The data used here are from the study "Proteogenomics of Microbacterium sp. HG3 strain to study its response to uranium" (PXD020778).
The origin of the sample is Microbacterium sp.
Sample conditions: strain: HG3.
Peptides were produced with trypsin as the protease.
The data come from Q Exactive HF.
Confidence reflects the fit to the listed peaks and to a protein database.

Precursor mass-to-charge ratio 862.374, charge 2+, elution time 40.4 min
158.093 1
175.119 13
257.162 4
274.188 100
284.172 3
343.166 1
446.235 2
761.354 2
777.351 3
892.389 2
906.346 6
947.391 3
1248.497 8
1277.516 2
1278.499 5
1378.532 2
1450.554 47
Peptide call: SDVQDMRDMAEGDVR
Probability correct: 0.90
Modifications: none
Matched intensity: 90%
Backbone bonds with an ion: 6 of 14
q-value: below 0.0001
Precursor neutral mass: 1722.733 Da
Stretches of unproven order: S1-D2, V3-R7, M9-E11, G12-D13
Assignments: 274.19: y2, 1450.55: b13, 175.12: y1, 1278.50: b11, 257.16: y2-17, 947.39: b8, 777.35: y7, 446.24: y4, 1277.52: y11-17, 761.35: y13^2, 892.39: y8, 158.09: y1-17